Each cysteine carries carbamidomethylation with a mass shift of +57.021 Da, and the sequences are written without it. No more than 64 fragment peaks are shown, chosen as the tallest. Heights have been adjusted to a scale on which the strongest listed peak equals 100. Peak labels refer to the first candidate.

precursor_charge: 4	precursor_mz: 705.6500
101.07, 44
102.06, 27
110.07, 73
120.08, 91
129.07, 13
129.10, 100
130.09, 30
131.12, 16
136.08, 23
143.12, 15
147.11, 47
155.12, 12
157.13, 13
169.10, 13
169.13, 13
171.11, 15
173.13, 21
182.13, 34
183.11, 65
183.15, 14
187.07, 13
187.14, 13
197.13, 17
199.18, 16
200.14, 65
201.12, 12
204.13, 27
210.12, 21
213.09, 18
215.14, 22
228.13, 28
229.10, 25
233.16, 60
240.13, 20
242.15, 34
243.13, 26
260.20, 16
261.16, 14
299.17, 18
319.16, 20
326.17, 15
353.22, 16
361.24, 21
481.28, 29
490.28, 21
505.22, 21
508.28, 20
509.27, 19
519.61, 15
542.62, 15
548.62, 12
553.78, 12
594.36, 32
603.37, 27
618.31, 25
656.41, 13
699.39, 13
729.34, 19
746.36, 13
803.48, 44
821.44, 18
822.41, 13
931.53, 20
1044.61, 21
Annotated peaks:
101.07,a1
102.06,imm. E
110.07,imm. H
129.10,y1-H2O
130.09,y1-NH3
147.11,y1
200.14,a2
210.12,b2-H2O
228.13,b2
260.20,y2
299.17,internal IQG
361.24,y3
490.28,y4
508.28,b5-H2O
509.27,b5-NH3
603.37,y5
803.48,y7
821.44,b8-H2O
822.41,b15-H2O 2+
931.53,y8
1044.61,y9
Proposed sequence: QVIQGLEALKNEHNSILQSLLETLK selected as M+1
Reliability: highly likely
Mods: none | Elemental formula: C124H212N34O40 | Explained intensity: 42% | Backbone bonds with an ion: 9 of 24 | From protein: Kinesin light chain 1 (KLC1, Q07866) | Stretches of unproven order: Q1-V2, I3-I16, S19-L20

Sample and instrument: Organism of origin: Homo sapiens. Conditions of this sample: strain: ZR-75-1; material: cultured breast cancer cells; health: breast carcinoma cell line; method: label-free LC-MS/MS, Q Exactive. The digesting enzyme was trypsin. Fragmentation by HCD.